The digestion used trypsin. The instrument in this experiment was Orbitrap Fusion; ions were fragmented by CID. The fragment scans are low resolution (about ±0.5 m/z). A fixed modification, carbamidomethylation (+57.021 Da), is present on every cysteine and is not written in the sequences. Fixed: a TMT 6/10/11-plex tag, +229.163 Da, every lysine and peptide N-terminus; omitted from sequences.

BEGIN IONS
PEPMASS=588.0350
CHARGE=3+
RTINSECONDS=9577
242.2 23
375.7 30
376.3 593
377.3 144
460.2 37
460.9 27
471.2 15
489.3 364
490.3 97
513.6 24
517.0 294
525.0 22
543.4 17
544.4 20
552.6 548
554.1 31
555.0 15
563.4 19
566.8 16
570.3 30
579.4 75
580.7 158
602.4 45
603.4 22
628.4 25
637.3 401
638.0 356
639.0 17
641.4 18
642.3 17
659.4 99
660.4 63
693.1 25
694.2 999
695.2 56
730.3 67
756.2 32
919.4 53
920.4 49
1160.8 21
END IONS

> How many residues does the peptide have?
12 amino acid residues.

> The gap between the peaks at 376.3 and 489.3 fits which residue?
Subtraction gives 113.0, which matches the residue mass of leucine or isoleucine (L/I) (113.1).

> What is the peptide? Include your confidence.
DIGLQYIAGLLK, probability 99%

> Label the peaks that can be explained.
694.2  b11++
376.3  y1
552.6  b8++
637.3  b10++
489.3  y2
517.0  b7++
580.7  b9++
377.3  y1 isotope
659.4  y4
490.3  y2 isotope
730.3  y5
919.4  b6
602.4  y3
460.2  b6++
756.2  b5
603.4  y3 isotope
1160.8  b9

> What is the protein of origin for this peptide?
Glutamine synthetase (PAPYR_6825, A0ABQ8UJ02), residues 266 to 277.

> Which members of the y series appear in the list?
y1, y2, y3, y4 and y5.